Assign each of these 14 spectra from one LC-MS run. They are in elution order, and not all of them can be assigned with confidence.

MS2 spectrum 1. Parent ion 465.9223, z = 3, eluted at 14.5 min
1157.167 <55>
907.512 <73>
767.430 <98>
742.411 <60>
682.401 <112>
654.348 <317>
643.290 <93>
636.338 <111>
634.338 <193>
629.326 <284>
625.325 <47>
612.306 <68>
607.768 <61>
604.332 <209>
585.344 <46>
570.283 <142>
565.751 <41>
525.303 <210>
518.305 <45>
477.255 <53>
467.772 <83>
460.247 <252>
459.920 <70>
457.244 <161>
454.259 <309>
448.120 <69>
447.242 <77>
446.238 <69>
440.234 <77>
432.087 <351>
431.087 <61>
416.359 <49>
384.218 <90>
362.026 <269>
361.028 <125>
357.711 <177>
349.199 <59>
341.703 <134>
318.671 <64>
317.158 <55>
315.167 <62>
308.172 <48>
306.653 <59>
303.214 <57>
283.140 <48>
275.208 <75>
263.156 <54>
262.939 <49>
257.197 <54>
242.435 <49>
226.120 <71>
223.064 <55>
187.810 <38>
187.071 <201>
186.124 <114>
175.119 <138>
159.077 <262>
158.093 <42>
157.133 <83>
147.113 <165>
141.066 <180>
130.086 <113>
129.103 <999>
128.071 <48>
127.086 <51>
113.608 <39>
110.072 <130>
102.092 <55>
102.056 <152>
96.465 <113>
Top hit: unidentified

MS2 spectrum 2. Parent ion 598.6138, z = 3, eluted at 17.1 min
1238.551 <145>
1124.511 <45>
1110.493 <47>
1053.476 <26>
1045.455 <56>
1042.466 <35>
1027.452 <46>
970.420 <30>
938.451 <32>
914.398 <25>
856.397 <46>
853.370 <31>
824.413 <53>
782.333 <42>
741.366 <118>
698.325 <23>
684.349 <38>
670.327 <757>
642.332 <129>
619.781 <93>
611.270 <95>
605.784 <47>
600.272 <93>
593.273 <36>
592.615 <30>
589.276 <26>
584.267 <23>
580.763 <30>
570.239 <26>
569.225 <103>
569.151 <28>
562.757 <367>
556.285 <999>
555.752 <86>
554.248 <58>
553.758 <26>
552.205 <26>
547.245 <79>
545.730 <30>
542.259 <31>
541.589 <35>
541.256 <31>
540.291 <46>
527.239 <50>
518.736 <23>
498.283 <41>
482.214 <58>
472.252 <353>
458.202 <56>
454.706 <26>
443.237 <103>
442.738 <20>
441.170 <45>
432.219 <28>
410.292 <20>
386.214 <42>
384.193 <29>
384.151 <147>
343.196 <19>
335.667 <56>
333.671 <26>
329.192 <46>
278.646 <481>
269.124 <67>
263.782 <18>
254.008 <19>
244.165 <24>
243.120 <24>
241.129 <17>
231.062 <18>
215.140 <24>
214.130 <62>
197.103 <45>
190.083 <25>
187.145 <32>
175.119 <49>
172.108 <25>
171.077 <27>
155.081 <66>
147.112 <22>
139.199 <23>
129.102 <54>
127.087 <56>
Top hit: not identified

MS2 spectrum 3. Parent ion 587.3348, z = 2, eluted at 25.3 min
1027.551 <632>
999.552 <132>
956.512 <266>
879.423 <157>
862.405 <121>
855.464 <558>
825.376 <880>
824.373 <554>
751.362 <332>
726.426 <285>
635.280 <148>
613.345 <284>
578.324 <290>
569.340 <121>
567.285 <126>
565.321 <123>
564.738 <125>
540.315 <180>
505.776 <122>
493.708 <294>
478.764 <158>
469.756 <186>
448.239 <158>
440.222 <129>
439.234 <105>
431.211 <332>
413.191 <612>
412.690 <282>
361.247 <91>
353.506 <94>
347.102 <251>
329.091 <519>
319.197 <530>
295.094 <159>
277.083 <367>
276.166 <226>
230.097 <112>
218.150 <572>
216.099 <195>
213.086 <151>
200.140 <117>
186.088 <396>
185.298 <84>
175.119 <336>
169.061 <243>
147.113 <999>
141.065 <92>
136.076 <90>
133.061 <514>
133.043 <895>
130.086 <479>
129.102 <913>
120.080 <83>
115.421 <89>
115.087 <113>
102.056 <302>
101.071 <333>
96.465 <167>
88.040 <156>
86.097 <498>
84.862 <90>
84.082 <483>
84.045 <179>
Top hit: RAVQSAIETAK (confidence 0.75)
Marked peaks: y1 147.113; y2 218.150; y3 319.197; y4 448.239; b6 613.345; b7 726.426; b8 855.464; b9 956.512; b9 2+ 478.764; b10 1027.551; y1-H2O 129.102; y1-NH3 130.086; y2-H2O 200.140; y4-NH3 431.211; y10-H2O 999.552; b9-H2O 2+ 469.756; precursor-H2O 2+ 578.324; E-H2O immonium 84.045; K-NH3 immonium 84.082; L/I immonium 86.097; Q immonium 101.071; E immonium 102.056

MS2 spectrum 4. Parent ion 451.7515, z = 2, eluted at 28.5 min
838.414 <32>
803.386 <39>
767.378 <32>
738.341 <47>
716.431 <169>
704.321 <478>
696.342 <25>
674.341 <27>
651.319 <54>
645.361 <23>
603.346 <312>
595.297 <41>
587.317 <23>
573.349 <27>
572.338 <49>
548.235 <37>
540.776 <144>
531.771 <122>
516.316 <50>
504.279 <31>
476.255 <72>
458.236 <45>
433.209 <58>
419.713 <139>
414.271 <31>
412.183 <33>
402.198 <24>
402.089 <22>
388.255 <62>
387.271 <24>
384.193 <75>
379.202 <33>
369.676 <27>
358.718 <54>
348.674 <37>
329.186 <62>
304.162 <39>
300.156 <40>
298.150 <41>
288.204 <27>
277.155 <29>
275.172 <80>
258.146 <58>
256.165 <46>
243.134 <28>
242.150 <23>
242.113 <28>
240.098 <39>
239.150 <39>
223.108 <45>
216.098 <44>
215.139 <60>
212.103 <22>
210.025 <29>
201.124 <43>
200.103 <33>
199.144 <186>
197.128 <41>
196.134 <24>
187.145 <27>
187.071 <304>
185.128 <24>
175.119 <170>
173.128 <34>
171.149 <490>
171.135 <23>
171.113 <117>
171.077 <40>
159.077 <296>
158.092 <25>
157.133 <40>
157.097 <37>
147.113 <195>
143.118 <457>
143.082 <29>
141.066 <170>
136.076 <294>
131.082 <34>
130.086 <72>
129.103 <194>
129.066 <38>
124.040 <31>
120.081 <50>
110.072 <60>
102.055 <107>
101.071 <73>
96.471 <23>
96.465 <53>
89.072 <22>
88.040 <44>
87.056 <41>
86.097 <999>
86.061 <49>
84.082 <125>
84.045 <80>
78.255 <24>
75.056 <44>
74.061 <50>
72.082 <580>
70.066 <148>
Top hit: GEISQIQK (confidence 0.90)
Monoisotopic mass: 901.4869 Da
Precursor mass error: +1.7 ppm
Intensity explained: 35%
Bonds covered: 6 of 7
Taxon: Pristionchus pacificus
Stretches of unproven order: G1-E2
Marked peaks: y1 147.113; y2 275.172; y3 388.255; y4 516.316; y5 603.346; y6 716.431; y6 2+ 358.718; b2 187.071; b3 300.156; y1-H2O 129.103; y1-NH3 130.086; y2-NH3 258.146; a2 159.077; E-H2O immonium 84.045; K-NH3 immonium 84.082; L/I immonium 86.097; Q immonium 101.071; E immonium 102.055

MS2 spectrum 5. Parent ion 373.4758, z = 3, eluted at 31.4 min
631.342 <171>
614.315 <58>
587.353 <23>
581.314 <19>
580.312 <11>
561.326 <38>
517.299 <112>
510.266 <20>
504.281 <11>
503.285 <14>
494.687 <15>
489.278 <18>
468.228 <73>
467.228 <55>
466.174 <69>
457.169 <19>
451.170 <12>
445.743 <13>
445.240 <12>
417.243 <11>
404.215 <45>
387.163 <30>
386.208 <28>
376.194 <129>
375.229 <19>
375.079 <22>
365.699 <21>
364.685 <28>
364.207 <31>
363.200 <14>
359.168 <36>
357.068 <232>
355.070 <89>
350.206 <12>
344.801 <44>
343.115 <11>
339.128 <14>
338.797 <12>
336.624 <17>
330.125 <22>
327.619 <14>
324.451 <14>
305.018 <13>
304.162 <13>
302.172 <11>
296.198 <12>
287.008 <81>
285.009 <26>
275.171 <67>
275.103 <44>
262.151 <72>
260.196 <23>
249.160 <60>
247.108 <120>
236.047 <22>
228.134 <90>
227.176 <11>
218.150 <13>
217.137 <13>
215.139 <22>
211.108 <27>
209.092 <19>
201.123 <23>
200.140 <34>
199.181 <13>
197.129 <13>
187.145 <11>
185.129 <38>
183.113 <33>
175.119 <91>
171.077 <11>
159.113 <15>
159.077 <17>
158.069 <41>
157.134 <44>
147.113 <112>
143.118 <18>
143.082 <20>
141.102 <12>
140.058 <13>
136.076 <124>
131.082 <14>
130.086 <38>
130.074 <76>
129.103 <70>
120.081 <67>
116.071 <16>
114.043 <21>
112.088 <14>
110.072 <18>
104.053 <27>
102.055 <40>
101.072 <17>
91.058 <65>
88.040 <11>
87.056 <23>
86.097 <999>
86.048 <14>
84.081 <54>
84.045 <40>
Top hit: none found

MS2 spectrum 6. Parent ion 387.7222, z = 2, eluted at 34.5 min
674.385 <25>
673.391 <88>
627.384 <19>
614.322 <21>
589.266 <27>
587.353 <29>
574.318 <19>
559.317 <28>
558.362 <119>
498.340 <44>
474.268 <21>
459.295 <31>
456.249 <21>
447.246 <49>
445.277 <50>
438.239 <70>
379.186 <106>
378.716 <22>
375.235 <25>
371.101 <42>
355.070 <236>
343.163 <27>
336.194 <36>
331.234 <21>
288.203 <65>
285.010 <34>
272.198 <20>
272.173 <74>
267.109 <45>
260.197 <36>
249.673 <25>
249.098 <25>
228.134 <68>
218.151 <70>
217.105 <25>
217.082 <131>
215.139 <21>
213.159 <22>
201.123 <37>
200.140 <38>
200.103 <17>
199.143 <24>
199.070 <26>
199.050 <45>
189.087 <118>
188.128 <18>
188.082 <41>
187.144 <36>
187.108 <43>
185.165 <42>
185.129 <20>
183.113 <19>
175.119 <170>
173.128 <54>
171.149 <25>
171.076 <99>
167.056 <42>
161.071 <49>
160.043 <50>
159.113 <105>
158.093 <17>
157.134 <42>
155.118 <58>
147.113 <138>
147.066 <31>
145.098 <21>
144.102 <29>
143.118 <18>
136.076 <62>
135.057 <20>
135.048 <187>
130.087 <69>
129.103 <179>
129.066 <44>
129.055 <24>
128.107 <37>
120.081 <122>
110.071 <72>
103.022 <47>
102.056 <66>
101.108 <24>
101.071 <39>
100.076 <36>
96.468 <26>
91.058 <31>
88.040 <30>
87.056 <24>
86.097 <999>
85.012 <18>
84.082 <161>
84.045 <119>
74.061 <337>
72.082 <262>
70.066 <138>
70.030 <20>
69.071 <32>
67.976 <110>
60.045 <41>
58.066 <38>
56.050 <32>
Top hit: TDINIAK (confidence 0.95)
Monoisotopic mass: 773.4283 Da
Precursor mass error: +2.0 ppm
Intensity explained: 40%
Bonds covered: 6 of 6
Taxon: Pristionchus pacificus
Stretches of unproven order: none
Marked peaks: y1 147.113; y2 218.151; y3 331.234; y4 445.277; y5 558.362; y6 673.391; b2 217.082; y1-H2O 129.103; y1-NH3 130.087; y2-H2O 200.140; y2-NH3 201.123; b2-H2O 199.070; a1 74.061; a2 189.087; precursor-H2O 2+ 378.716; internal DIN 343.163; internal DINI 456.249; K-NH3 immonium 84.082; L/I immonium 86.097; N immonium 87.056; D immonium 88.040; K immonium 101.108

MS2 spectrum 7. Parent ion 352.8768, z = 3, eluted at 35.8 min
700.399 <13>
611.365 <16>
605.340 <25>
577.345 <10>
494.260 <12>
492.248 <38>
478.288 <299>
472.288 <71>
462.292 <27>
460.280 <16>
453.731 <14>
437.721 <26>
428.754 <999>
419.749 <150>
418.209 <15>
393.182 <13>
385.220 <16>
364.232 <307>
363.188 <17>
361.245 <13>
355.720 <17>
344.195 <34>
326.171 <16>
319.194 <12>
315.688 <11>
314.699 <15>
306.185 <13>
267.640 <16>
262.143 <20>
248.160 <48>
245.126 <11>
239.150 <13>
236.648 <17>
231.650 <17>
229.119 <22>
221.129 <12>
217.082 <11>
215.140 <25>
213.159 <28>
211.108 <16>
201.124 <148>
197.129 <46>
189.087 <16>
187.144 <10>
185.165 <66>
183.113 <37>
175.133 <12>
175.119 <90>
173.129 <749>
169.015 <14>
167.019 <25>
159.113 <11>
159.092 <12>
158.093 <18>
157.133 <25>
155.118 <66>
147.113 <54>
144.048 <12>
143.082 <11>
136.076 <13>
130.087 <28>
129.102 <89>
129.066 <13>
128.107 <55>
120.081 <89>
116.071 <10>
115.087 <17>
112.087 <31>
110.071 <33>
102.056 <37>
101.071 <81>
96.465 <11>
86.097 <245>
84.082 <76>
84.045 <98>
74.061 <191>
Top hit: TVEVRPLSR (confidence 0.95)
Monoisotopic mass: 1055.6087 Da
Precursor mass error: -0.2 ppm
Intensity explained: 72%
Bonds covered: 6 of 8
Taxon: Pristionchus pacificus
Stretches of unproven order: P6-S8
Marked peaks: y1 175.119; y4 472.288; y4 2+ 236.648; y5 2+ 314.699; y6 2+ 364.232; y7 2+ 428.754; y8 2+ 478.288; y8 3+ 319.194; b2 201.124; y1-NH3 158.093; y2-NH3 245.126; y5-NH3 611.365; y5-NH3 2+ 306.185; y6-NH3 2+ 355.720; y7-H2O 2+ 419.749; b2-H2O 183.113; a1 74.061; a2 173.129; internal VE-H2O 211.108; internal VE 229.119; internal EVR 385.220; E-H2O immonium 84.045; L/I immonium 86.097; E immonium 102.056; R-NH3 immonium 112.087

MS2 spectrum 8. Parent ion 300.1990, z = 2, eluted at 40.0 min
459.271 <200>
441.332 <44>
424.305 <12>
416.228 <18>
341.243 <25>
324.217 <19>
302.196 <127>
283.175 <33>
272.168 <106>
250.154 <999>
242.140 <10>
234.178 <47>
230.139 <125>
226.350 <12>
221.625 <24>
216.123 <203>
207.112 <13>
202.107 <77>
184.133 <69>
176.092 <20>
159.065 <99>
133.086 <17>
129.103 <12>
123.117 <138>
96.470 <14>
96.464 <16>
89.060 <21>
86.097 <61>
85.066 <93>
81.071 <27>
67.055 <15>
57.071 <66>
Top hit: none found

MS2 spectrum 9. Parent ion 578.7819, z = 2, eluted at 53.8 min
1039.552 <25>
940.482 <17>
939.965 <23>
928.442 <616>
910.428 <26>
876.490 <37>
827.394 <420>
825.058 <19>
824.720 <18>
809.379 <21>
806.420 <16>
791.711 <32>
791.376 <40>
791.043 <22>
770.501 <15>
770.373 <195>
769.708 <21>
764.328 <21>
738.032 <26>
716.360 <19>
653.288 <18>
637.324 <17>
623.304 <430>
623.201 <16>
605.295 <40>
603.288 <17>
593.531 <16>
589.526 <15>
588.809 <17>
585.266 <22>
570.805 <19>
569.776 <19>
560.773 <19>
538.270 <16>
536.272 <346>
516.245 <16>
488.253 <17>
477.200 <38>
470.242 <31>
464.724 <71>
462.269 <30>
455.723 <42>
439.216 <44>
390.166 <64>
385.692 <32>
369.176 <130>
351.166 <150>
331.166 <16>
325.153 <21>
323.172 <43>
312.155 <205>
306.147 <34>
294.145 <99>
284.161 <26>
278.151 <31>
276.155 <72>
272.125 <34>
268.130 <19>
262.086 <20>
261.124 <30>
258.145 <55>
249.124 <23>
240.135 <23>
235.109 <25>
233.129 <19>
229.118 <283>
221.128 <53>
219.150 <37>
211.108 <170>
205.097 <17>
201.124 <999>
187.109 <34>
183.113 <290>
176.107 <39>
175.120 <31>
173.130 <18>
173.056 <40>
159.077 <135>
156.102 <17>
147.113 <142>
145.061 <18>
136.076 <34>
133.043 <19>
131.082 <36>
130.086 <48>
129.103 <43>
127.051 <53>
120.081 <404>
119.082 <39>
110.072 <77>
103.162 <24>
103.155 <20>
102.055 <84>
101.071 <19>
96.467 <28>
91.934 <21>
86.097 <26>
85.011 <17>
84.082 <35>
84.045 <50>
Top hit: EVTGFSPYEK (confidence 0.99)
Monoisotopic mass: 1155.5448 Da
Precursor mass error: +3.8 ppm
Intensity explained: 73%
Bonds covered: 8 of 9
Stretches of unproven order: E1-V2
Marked peaks: y1 147.113; y2 276.155; y3 439.216; y4 536.272; y5 623.304; y5 2+ 312.155; y6 770.373; y6 2+ 385.692; y7 827.394; y8 928.442; y8 2+ 464.724; b2 229.118; y1-H2O 129.103; y1-NH3 130.086; y2-H2O 258.145; y5-H2O 605.295; y7-H2O 809.379; y8-H2O 910.428; y8-H2O 2+ 455.723; b2-H2O 211.108; b4-H2O 369.176; b5-H2O 516.245; a1 102.055; a2 201.124; precursor-H2O 2+ 569.776; internal TG-CO 131.082; internal TG 159.077; internal GF 205.097; internal PY-CO 233.129; internal FS 235.109; internal PY 261.124; internal TGF 306.147; internal PYE 390.166; internal SPYE 477.200; E-H2O immonium 84.045; K-NH3 immonium 84.082; F immonium 120.081; Y immonium 136.076

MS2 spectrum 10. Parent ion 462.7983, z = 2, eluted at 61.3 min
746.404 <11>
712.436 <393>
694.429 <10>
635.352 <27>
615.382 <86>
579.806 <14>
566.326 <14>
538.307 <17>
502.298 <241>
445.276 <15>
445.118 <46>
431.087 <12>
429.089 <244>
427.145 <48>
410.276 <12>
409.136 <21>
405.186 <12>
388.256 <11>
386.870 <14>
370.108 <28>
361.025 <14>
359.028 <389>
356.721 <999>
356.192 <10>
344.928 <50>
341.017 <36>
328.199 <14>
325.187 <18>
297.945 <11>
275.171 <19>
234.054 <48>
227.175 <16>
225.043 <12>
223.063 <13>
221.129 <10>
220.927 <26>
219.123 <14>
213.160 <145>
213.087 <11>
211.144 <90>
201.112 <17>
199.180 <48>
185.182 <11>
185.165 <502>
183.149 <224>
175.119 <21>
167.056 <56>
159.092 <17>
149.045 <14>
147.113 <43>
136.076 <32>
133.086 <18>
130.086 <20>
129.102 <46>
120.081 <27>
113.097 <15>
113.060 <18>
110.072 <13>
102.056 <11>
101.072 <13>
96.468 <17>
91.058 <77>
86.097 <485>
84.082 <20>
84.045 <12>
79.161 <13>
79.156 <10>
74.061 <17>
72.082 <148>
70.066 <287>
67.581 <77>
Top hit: VIPIGGLGAK (confidence 0.45) / VIPIGGIGAK (confidence 0.45) / VIPLGGLGAK (confidence 0.05)
I/L variants: identical fragment masses.
Marked peaks, assuming the first: y1 147.113; y3 275.171; y4 388.256; y5 445.276; y6 502.298; y7 615.382; y8 712.436; y8 2+ 356.721; b2 213.160; y1-H2O 129.102; y1-NH3 130.086; a2 185.165; internal IP-CO 183.149; internal IP 211.144; internal PIGG 325.187; P immonium 70.066; V immonium 72.082; K-NH3 immonium 84.082; L/I immonium 86.097

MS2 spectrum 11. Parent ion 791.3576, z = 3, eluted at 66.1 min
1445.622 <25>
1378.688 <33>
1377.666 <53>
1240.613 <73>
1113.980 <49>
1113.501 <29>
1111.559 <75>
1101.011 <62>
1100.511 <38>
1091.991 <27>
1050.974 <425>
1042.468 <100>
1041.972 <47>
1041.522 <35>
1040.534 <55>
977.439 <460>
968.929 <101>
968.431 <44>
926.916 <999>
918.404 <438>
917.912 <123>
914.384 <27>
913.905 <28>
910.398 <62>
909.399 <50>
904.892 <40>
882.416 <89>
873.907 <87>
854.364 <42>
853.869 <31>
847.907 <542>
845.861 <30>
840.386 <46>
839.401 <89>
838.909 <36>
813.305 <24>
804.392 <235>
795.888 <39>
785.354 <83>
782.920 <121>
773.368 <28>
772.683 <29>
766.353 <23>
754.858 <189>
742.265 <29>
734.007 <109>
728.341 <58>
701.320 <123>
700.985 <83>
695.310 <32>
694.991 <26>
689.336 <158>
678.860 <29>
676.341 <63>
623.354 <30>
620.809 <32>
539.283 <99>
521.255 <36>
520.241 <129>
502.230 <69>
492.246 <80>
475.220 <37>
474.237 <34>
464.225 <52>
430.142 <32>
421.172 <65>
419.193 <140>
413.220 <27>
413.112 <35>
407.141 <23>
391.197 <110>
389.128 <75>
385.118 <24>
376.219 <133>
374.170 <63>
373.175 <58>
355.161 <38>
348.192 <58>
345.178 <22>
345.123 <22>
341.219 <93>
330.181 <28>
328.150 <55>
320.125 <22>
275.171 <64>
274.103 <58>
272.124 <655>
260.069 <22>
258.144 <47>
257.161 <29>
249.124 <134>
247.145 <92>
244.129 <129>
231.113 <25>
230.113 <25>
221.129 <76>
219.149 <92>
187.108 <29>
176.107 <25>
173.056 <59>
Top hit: unknown
Some peaks fit a peptide that may have been co-isolated: GDVFTC(+57.02)SVMHEALHNHYTQK, charge 3, m/z 792.03; its peaks: b2 173.056; b3 272.124; y2 275.171; y3 376.219; b4 419.193; b5 520.241; y4 539.283; y5 676.341; y8 1040.534; y9 1111.559; y10 1240.613; y11 1377.666

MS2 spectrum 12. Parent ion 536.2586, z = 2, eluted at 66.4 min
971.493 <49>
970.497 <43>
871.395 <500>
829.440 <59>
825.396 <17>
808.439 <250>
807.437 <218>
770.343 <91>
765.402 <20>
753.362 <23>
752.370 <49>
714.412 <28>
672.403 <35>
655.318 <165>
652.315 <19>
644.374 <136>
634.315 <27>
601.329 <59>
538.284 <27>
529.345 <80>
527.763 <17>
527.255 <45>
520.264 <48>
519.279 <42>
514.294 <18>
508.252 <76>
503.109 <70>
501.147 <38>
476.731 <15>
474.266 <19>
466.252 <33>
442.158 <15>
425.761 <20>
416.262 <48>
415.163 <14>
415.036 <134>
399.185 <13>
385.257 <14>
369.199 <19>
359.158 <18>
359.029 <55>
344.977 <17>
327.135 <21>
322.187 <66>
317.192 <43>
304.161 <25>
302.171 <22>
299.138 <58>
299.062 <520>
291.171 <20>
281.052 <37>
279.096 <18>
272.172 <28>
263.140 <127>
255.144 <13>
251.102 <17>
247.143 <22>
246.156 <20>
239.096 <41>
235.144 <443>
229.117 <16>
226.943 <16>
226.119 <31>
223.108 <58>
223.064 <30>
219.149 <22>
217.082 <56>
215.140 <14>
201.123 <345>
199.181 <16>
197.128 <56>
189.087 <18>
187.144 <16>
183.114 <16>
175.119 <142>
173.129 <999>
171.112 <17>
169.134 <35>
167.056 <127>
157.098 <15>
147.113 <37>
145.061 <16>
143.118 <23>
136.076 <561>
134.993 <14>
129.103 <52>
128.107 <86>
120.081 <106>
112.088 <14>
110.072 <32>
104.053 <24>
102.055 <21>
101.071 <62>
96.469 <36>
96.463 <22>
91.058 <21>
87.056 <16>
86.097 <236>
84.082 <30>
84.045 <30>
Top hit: TVTDFGEFR (confidence 0.85)
Monoisotopic mass: 1070.5033 Da
Precursor mass error: -0.6 ppm
Intensity explained: 35%
Bonds covered: 6 of 8
Taxon: Pristionchus pacificus
Stretches of unproven order: T1-V2, G6-E7
Marked peaks: y1 175.119; y2 322.187; y4 508.252; y5 655.318; y6 770.343; y7 871.395; b2 201.123; b3 302.171; y8-H2O 2+ 476.731; b2-H2O 183.114; b4-H2O 399.185; a2 173.129; precursor-H2O 2+ 527.255; E-H2O immonium 84.045; E immonium 102.055; R-NH3 immonium 112.088; F immonium 120.081
Probably mixed in: VYYDLVAAR, charge 2, m/z 535.29; its peaks: y2 246.156; b2 263.140; y3 317.192; y4 416.262; y5 529.345; y6 644.374; y7 807.437; y8 970.497

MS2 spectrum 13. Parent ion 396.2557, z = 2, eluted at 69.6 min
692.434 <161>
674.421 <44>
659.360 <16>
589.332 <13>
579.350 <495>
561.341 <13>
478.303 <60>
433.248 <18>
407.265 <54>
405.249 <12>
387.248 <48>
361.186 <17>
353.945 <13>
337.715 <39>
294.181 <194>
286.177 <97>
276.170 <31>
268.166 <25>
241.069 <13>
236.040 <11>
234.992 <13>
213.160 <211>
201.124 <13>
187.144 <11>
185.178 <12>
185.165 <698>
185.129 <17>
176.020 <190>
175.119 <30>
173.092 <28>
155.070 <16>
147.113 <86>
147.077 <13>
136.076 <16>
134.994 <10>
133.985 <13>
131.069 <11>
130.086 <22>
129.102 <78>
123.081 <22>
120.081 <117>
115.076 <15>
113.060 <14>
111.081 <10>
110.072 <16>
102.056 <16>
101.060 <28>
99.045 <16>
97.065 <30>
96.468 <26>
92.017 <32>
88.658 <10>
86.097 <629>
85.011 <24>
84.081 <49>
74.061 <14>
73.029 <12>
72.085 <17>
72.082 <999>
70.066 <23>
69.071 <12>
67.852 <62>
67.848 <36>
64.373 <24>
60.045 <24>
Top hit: VLTAIFK (confidence 0.98)
Monoisotopic mass: 790.4953 Da
Precursor mass error: +2.0 ppm
Intensity explained: 82%
Bonds covered: 6 of 6
Taxon: Pristionchus pacificus
Stretches of unproven order: none
Marked peaks: y1 147.113; y2 294.181; y3 407.265; y4 478.303; y5 579.350; y6 692.434; b2 213.160; y1-H2O 129.102; y1-NH3 130.086; y2-H2O 276.170; y5-H2O 561.341; y6-H2O 674.421; y6-H2O 2+ 337.715; a2 185.165; precursor-H2O 2+ 387.248; internal TA 173.092; internal AI 185.129; internal LTA-H2O 268.166; internal LTA 286.177; V immonium 72.082; T immonium 74.061; K-NH3 immonium 84.081; L/I immonium 86.097; F immonium 120.081

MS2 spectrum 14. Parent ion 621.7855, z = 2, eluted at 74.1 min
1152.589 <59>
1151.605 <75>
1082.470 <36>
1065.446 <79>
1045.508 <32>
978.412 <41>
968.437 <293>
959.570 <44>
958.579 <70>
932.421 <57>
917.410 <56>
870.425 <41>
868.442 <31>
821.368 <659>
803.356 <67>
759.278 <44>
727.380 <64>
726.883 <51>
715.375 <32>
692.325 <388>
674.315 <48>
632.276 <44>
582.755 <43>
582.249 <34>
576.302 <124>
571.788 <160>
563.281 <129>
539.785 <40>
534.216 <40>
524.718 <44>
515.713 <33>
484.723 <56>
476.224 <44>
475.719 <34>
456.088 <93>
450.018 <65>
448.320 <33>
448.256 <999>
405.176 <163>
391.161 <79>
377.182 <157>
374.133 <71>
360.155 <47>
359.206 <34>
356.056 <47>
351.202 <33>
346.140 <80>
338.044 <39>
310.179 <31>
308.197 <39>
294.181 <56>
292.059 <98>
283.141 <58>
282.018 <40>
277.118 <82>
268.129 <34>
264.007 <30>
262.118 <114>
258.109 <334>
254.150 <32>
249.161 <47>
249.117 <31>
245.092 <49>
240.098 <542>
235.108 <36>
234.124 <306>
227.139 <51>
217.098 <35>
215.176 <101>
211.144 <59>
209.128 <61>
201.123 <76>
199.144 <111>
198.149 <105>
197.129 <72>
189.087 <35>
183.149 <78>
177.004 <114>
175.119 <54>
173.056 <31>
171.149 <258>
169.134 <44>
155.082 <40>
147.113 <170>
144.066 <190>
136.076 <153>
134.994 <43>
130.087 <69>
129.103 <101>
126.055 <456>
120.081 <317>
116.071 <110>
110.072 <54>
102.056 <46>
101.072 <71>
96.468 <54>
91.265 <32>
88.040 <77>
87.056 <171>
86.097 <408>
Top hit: no confident match

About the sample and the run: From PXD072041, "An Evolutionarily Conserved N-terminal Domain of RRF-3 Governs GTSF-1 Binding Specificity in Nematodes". The study covers Caenorhabditis briggsae and Pristionchus pacificus. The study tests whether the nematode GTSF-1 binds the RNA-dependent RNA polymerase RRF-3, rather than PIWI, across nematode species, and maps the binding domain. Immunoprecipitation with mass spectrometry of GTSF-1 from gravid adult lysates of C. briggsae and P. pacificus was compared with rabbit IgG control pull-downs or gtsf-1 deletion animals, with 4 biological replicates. Gravid adult lysate immunoprecipitation; short SDS-PAGE run, in-gel trypsin digestion, StageTip desalting; nano-LC C18 94 min gradient on Q Exactive Plus, top 10 data-dependent acquisition, label-free quantification with MaxQuant. enzyme=trypsin. These are HCD spectra acquired on Q Exactive Plus.